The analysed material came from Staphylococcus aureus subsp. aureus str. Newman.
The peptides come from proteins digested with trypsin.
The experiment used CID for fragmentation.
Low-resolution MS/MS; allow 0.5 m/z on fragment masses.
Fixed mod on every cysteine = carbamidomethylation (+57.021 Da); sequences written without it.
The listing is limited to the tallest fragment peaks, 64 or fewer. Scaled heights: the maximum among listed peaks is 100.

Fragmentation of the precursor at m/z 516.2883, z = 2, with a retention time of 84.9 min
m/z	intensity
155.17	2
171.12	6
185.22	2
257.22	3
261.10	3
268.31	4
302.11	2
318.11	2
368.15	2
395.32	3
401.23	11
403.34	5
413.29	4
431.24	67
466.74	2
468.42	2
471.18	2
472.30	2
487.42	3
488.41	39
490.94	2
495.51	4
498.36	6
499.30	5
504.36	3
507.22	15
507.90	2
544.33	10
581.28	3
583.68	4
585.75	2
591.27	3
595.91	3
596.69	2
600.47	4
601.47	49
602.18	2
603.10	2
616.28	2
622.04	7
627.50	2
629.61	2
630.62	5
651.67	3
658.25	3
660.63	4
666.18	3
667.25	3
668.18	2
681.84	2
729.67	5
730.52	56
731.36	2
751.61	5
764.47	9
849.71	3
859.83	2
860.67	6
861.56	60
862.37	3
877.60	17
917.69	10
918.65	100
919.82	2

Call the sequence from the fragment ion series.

The precursor is at m/z 516.2883, its charge is 2+, and its neutral mass is 1030.562 Da.

Reading the y ions from the C-terminus, with water plus a proton (19.018) as the start:
y? 155.17: +136.15 = an unread stretch
y? 268.31: +113.14 = L/I
y? 488.41: +220.10 = tentatively G + Y, order unknown
y? 601.47: +113.06 = L/I
y? 730.52: +129.05 = E
y? 861.56: +131.04 = M
y? 918.65: +57.09 = G
MH+ - last y ion: 112.92 = L/I

b ions: N-terminus first, starting mass one proton (1.007):
b2 171.12: +170.11 = tentatively A + V, or G + L/I, order unknown
b? 544.33: +373.21 = an unread stretch
b? 764.47: +220.14 = tentatively G + Y, order unknown
b? 877.60: +113.13 = L/I
Whole peptide (MH+, less water) minus the last b ion: 135.96 = an unread stretch

Reading, N- to C-terminus: LGMEL[220.14]L[136.15] (unresolved stretches are given as masses). L = Leu or Ile.

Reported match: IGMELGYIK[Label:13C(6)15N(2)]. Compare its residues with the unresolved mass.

GY weighs 220.085, for the gap of 220.14.
K[Label:13C(6)15N(2)] weighs 136.109, for the gap of 136.15.
Total: 1030.561 Da calculated, 1030.562 Da from the precursor.

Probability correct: 99%
Peaks accounted for:
y1: 155.17
y2: 268.31
y4: 488.41
y5: 601.47
y6: 730.52
y7: 861.56
y8: 918.65
b2: 171.12
b5: 544.33
b7: 764.47
b8: 877.60
p-H2O^2+: 507.22
y6 M+1: 731.36
y7 M+1: 862.37
y8 M+1: 919.82